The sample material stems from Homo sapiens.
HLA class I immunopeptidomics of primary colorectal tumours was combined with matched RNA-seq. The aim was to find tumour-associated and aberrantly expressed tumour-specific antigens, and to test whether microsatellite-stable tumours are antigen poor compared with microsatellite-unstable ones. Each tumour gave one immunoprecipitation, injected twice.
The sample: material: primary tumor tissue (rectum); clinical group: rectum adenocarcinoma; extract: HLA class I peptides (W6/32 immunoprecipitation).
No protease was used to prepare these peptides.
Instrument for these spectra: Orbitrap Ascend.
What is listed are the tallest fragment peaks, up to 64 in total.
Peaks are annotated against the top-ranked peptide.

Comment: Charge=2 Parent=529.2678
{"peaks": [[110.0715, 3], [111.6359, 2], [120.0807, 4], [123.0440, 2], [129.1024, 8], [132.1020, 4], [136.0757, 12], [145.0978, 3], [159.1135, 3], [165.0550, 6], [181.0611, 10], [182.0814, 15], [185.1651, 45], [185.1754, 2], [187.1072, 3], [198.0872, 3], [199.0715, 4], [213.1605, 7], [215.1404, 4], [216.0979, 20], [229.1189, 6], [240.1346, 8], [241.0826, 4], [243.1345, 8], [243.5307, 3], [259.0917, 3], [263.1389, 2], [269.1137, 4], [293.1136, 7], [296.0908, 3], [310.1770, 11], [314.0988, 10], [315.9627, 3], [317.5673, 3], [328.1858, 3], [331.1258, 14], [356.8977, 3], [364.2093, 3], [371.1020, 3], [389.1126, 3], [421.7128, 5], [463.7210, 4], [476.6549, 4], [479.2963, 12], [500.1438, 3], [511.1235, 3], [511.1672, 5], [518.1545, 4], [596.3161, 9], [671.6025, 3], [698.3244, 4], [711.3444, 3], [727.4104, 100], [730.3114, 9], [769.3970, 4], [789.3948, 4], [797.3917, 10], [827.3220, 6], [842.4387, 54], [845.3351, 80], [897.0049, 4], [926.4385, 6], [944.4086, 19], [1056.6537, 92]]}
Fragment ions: 132.1020 y1 +L, 727.4104 y6, 364.2093 y6²⁺, 842.4387 y7 +D, 216.0979 b2 +SQ, 331.1258 b3 +D, 698.3244 b6 +PNR, 797.3917 b7 +V, 926.4385 b8 +E, 463.7210 b8²⁺, 243.1345 y2-H2O, 198.0872 b2-H2O, 199.0715 b2-NH3, 314.0988 b3-NH3, 769.3970 a7, 596.3161 int PNRVE
Peptide candidates:
1) SQDPNRVEL, 0.99
Mods: none
Molecular formula: C43H72N14O17
Calculated mass: 1056.5200 Da
Matched intensity: 36%
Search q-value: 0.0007
Taxon: Homo sapiens
Observed mass: 1056.521 Da